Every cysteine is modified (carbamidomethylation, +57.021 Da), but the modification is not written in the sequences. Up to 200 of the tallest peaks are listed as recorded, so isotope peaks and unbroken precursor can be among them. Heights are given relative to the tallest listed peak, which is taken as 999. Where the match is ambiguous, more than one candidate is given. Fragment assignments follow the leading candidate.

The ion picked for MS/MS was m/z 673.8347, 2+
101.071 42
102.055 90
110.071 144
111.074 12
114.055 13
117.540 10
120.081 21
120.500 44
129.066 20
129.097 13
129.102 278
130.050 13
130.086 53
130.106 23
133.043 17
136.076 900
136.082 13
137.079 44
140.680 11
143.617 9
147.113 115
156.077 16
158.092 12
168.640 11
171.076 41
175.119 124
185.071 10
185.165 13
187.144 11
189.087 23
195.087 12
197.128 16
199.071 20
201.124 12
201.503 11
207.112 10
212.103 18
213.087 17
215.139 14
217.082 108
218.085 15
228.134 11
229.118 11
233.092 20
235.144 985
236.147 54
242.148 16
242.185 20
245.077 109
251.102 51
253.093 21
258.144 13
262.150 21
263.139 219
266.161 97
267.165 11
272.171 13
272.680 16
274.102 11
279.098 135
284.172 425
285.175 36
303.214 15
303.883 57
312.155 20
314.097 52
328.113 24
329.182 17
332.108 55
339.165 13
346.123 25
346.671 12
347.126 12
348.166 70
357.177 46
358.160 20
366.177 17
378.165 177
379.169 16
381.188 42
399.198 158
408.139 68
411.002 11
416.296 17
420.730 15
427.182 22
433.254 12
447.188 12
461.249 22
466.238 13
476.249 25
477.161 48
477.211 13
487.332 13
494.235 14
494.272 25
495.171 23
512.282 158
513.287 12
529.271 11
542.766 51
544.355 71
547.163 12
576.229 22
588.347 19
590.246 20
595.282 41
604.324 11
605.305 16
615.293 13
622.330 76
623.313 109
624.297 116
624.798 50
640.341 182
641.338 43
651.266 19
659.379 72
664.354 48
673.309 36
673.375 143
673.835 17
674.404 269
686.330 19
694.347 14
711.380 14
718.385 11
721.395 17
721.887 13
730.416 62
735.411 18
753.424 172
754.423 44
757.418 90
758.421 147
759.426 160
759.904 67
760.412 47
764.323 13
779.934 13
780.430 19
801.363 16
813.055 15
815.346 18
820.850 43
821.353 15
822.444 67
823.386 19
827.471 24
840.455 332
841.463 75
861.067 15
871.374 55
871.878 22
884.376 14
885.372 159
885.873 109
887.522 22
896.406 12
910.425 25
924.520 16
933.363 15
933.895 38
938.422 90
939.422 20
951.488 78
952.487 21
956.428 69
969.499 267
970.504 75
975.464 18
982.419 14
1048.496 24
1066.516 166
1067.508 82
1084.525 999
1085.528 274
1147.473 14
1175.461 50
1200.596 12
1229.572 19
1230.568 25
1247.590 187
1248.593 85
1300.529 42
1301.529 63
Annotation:
- y_1 +K, 147.11
- y_2 +H, 284.17
- y_3 +D, 399.20
- y_4 +L, 512.28
- y_5 +Q, 640.34
- y_6 +I, 753.42
- y_7 +S, 840.46
- y_7++, 420.73
- y_8 +E, 969.50
- y_9 +D, 1084.53
- y_9++, 542.77
- y_10 +Y, 1247.59
- y_10++, 624.30
- b_2 +VY, 263.14
- b_3 +D, 378.17
- y_1-H2O, 129.10
- y_1-NH3, 130.09
- y_2-H2O, 266.16
- y_3-H2O, 381.19
- y_4-H2O, 494.27
- y_5-H2O, 622.33
- y_5-NH3, 623.31
- y_6-H2O, 735.41
- y_7-H2O, 822.44
- y_8-H2O, 951.49
- y_8-H2O++, 476.25
- y_9-H2O, 1066.52
- y_10-H2O, 1229.57
- y_10-NH3, 1230.57
- y_10-H2O++, 615.29
- b_5-H2O, 576.23
- a_2, 235.14
- precursor++, 673.84
- internal-ES-CO, 189.09
- internal-ES-H2O, 199.07
- internal-SI, 201.12
- internal-ES, 217.08
- internal-LD, 229.12
- internal-IQ, 242.15
- internal-DE, 245.08
- internal-YD-CO, 251.10
- internal-DH, 253.09
- internal-YD, 279.10
- internal-DES-H2O, 314.10
- internal-SIQ, 329.18
- internal-DES, 332.11
- internal-QLD, 357.18
- internal-LDH, 366.18
- internal-YDE, 408.14
- internal-QLDH, 494.24
- internal-YDES, 495.17
- imm Q, 101.07
- imm E, 102.06
- imm H, 110.07
- imm Y, 136.08
- imm H isotope, 111.07
- y_1-H2O isotope, 130.11
- imm Y isotope, 137.08
- internal-ES isotope, 218.09
- a_2 isotope, 236.15
- y_2-H2O isotope, 267.17
- y_2 isotope, 285.18
- b_3 isotope, 379.17
- y_4 isotope, 513.29
- y_10++ isotope, 624.80
- y_6 isotope, 754.42
- y_7 isotope, 841.46
- y_8-H2O isotope, 952.49
- y_8 isotope, 970.50
- y_9 isotope, 1085.53
- y_10 isotope, 1248.59
Likeliest peptide: VYDESIQLDHK
Reliability: secure, 99%
Modifications: none; Elemental formula: C59H91N15O21; Monoisotopic mass: 1345.6514 Da; Precursor mass error: +2.6 ppm; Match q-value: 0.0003; Protein: Prolow-density lipoprotein receptor-related protein 1 (LRP1, Q07954); Protein's organism: Homo sapiens; Measured neutral mass: 1345.655 Da

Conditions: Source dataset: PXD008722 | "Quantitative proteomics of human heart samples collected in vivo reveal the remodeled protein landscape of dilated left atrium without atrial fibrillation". The origin of the sample is Homo sapiens. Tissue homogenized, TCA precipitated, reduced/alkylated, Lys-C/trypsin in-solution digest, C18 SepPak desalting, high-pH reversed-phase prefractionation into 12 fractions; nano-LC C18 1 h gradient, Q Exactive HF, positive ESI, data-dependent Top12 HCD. Recorded for this sample: material: right atrium biopsy; clinical group: mitral valve regurgitation; fraction: 6. For digestion, trypsin was used. The data were collected using HCD fragmentation.